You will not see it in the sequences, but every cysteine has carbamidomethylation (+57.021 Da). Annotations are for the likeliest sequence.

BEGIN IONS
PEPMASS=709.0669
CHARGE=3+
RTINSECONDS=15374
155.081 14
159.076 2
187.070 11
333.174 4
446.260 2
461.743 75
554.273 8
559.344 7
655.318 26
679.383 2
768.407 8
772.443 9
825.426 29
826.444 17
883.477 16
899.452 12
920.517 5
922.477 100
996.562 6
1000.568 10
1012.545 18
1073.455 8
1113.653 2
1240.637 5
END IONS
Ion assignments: 333.17 y3 +EGK, 446.26 y4 +L, 559.34 y5 +I, 772.44 y7 +NV, 1000.57 y9 +DI, 1113.65 y10 +I, 920.52 y17²⁺, 187.07 b2 +GE, 899.45 b9, 1012.55 b10 +L, 1240.64 b12 +ID, 159.08 a2
Leading candidate: GEVSVGRDVLIDINVILEGK
Probability correct: 99%
Mods: none
Calculated monoisotopic mass: 2124.1790 Da
Precursor error: -0.1 ppm
Bonds covered: 10 of 19
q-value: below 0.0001
Protein: Bifunctional protein GlmU (glmU, Q88BX6)
Organism: Pseudomonas putida
Neutral mass: 2124.179 Da
Order taken from the database: G1-E2, S4-V9, N14-V15, E18-K20

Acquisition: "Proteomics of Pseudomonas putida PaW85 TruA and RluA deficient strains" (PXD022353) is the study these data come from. Source organism: Pseudomonas putida KT2440. Recorded for this sample: strain: PaW85 (KT2440 isogenic); material: whole cells; genotype: truA deletion; medium: M9 glucose + casamino acids; time: mid-log phase. Protein cleavage by trypsin. Run on LTQ Orbitrap XL.